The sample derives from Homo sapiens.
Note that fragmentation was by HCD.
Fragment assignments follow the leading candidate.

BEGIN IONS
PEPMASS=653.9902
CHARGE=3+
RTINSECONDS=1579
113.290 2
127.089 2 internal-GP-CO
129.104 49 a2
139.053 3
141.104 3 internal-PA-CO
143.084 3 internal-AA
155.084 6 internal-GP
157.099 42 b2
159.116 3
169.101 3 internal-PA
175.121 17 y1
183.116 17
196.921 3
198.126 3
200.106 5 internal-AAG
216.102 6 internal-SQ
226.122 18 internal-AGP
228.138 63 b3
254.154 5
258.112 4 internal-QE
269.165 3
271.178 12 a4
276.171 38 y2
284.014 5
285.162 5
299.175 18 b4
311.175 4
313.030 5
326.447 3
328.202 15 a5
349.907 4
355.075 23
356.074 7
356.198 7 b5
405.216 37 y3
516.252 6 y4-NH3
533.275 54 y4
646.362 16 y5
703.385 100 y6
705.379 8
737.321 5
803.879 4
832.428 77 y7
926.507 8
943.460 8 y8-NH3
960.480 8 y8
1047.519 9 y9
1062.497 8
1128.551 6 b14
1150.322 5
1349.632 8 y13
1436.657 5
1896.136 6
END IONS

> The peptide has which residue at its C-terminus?
Arginine, R.

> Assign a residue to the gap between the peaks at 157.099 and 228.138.
Here the gap is 71.039, a match for alanine (A) with its residue mass of 71.037.

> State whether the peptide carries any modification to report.
No, there is none to report.

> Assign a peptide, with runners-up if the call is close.
#1 GVAAGPASGTGSSQEGLQETR: 99%

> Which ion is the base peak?
At m/z 703.385 the ion is y6, which denotes the last 6 residues (GLQETR), charge 1+.